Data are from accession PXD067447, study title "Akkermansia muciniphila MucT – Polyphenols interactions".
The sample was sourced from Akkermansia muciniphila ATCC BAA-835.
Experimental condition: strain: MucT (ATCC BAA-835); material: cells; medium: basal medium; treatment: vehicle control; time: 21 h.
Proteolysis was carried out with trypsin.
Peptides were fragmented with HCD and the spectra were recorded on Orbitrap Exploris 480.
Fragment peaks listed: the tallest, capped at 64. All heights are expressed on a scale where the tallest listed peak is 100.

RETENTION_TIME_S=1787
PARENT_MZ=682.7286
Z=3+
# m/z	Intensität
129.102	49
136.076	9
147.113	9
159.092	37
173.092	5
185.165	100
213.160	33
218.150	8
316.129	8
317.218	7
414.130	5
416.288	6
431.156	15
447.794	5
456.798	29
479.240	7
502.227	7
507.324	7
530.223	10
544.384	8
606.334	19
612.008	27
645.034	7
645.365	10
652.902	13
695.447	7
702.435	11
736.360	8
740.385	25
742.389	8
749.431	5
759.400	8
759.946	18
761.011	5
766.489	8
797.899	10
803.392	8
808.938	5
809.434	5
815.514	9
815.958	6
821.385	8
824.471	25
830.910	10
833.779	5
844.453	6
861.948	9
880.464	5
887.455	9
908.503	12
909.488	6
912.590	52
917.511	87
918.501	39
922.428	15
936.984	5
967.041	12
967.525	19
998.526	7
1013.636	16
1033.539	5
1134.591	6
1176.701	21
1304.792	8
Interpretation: LVWEDVKYTPGTLKVVAK
Posterior probability: 99%
Other candidates: none
Chemical formula: C97H156N22O26; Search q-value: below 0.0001
Identified fragments: [(129.10, "y1-18"), (136.08, "immonium Y"), (147.11, "y1"), (159.09, "immonium W"), (185.17, "a2"), (213.16, "b2"), (218.15, "y2"), (316.13, "internal-WE"), (317.22, "y3"), (416.29, "y4"), (431.16, "internal-WED"), (447.79, "y9-18^2"), (456.80, "y9^2"), (507.32, "y10^2"), (530.22, "internal-VWED"), (544.38, "y5"), (612.01, "y16^3"), (645.03, "y17^3"), (645.37, "y17^3 13C"), (652.90, "y12^2"), (702.44, "y13^2"), (759.95, "y14^2"), (824.47, "y15^2"), (908.50, "y16-18^2"), (912.59, "y9"), (917.51, "y16^2"), (967.04, "y17^2"), (1013.64, "y10"), (1033.54, "b8"), (1134.59, "b9"), (1176.70, "y11"), (1304.79, "y12")]